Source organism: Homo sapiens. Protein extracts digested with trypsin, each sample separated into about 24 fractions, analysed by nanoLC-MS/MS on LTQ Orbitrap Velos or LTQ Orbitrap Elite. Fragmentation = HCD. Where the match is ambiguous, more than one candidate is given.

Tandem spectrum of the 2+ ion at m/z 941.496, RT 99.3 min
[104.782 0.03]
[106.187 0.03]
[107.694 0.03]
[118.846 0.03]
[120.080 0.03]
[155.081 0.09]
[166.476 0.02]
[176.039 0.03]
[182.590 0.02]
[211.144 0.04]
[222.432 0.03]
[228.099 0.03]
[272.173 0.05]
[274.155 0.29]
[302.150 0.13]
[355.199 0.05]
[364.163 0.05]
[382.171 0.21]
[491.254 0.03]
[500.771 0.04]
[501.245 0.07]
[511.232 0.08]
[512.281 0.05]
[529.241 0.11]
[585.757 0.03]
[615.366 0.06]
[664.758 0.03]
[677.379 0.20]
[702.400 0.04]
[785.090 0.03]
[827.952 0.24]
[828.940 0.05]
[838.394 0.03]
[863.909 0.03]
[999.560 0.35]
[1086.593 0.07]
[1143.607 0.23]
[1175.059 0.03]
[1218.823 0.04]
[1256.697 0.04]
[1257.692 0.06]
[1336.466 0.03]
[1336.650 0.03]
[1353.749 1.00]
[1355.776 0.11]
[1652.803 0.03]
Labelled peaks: 1353.749 (y13); 999.560 (y9); 827.952 (y16(2+)); 1143.607 (y11); 382.171 (b5); 677.379 (y13(2+)); 302.150 (internal PGF); 529.241 (b6); 155.081 (internal PG); 511.232 (b6-18); 501.245 (a6); 1086.593 (y10); 615.366 (y5); 272.173 (y2); 355.199 (internal PLGS); 364.163 (b5-18); 702.400 (y6); 211.144 (internal PL); 1256.697 (y12); 120.080 (Imm-F); 228.099 (b3)
Leading candidate: [+42.0106]-GGAPGFPLGSPLSSPVFPR (almost certain, 99%)
Elemental formula: C88H132N22O24
Bond coverage: 10 of 18
Protein match: Desmin (DES, P17661)
Location: 19-37
Observed mass: 1880.977 Da
Residues the ladder does not order: G1-A3, P4-G5, P11-S13, P15-F17, P18-R19